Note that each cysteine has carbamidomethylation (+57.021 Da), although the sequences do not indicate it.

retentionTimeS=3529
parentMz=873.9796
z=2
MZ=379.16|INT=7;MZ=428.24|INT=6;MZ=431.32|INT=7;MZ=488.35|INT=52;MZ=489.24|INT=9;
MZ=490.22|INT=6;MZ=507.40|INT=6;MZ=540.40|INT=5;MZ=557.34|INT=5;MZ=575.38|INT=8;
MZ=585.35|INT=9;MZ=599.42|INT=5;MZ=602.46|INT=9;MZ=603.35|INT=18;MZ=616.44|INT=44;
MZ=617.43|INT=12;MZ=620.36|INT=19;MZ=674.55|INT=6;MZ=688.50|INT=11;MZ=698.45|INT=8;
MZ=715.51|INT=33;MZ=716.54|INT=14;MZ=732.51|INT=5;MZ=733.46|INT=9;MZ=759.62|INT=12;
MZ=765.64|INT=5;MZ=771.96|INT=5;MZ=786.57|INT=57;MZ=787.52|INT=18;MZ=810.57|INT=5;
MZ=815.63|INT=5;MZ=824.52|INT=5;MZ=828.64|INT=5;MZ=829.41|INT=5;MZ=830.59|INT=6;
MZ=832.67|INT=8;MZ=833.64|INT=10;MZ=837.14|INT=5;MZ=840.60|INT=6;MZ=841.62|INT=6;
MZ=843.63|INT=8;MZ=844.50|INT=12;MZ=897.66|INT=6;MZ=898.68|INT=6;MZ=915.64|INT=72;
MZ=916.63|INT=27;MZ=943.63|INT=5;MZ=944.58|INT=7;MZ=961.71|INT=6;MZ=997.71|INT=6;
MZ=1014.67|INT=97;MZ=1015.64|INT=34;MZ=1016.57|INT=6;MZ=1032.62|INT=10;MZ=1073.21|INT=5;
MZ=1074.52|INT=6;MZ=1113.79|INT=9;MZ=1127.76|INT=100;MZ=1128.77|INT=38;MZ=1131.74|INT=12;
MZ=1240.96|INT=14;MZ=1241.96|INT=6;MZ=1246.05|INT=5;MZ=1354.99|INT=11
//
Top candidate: GATYNIIVEAVKGQQR (99%)
Modifications: none | Monoisotopic mass: 1745.9424 Da | Mass error: +1.3 ppm | Matched intensity: 79% | Backbone bonds with an ion: 11 of 15 | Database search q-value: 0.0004 | Measured neutral mass: 1745.945 Da
Identified fragments: {"y3": 431.32, "y4": 488.35, "b5": 507.40, "y5-NH3": 599.42, "b6-H2O": 602.46, "b6-NH3": 603.35, "y5": 616.44, "y5 isotope": 617.43, "b6": 620.36, "y6-NH3": 698.45, "y6": 715.51, "b7": 733.46, "y13²⁺": 759.62, "y7": 786.57, "y7 isotope": 787.52, "b8-NH3": 815.63, "b8": 832.67, "y8-H2O": 897.66, "y8": 915.64, "y8 isotope": 916.63, "b9-H2O": 943.63, "b9-NH3": 944.58, "b9": 961.71, "y9-NH3": 997.71, "y9": 1014.67, "y9 isotope": 1015.64, "b10": 1032.62, "b11-H2O": 1113.79, "y10": 1127.76, "y10 isotope": 1128.77, "b11": 1131.74, "y11": 1240.96, "y11 isotope": 1241.96, "y12": 1354.99}

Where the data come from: Source organism: Ovis aries. The proteins underwent trypsin digestion. Instrument for these spectra: LTQ Orbitrap Velos. Fragment tolerance: 0.5 m/z.